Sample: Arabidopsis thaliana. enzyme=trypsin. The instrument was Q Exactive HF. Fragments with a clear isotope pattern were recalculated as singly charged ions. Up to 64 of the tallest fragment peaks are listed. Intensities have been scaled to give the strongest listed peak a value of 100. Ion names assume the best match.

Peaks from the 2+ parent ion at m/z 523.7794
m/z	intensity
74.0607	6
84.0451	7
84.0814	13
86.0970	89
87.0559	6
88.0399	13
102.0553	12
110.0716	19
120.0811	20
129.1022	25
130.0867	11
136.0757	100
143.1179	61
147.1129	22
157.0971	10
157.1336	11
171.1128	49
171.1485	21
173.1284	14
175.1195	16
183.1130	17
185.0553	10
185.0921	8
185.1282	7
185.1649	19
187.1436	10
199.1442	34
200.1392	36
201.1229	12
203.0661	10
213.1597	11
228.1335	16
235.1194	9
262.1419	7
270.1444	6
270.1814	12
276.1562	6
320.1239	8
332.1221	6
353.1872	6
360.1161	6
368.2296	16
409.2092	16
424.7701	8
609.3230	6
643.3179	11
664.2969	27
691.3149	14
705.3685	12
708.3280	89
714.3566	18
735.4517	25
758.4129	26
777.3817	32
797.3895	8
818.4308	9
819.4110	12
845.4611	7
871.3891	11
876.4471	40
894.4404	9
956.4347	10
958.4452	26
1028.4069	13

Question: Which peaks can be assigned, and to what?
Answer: 86.0970: imm L/I, 143.1179: a2, 171.1128: b2, 876.4471: y7, 777.3817: y6, 664.2969: y5, 129.1022: y1-H2O, 147.1129: y1, 84.0814: imm K-NH3, 270.1814: b3, 102.0553: imm E, 130.0867: y1-NH3, 84.0451: imm E-H2O, 276.1562: y2

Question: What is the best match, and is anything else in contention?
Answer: AVVLC[+57.0215]Q[+0.9840]VEK 98%

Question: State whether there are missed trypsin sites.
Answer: Zero missed sites.